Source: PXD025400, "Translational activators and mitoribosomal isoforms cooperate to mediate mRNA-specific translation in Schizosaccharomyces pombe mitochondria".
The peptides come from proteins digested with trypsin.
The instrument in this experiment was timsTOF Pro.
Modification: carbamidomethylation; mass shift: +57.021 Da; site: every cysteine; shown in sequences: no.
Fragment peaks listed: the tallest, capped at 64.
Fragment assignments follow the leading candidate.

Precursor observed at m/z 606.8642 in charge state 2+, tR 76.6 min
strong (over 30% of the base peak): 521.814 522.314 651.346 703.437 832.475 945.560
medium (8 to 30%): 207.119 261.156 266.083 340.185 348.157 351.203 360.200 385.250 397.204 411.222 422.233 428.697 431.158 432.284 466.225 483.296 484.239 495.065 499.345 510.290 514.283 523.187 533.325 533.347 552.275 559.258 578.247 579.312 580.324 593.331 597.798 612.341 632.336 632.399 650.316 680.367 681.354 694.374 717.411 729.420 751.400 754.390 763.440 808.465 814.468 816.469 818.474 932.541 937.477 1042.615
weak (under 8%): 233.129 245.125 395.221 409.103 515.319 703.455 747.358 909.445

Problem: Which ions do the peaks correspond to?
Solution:
ion	m/z
y4	432.284
y5 +T	533.325
y6 +V	632.399
y7 +A	703.437
y8 +E	832.475
y9 +L	945.560
y10 +P	1042.615
y10++	521.814
b5	510.290
y5-H2O	515.319
y8-H2O	814.468
b8-H2O	763.440
int. PLE	340.185
int. PLEA	411.222
y10++ isotope	522.314

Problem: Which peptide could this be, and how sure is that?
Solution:
1. GLPLEAVTTIAK, firm, 99%

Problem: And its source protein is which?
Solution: Dihydroxyacetone kinase 1 (dak1, O13902), residues 168 to 179.

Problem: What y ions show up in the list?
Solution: y4, y5, y6, y7, y8, y9 and y10.

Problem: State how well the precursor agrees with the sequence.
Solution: The error is +1.1 ppm, given a calculated m/z of 606.8635.

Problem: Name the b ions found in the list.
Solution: b5.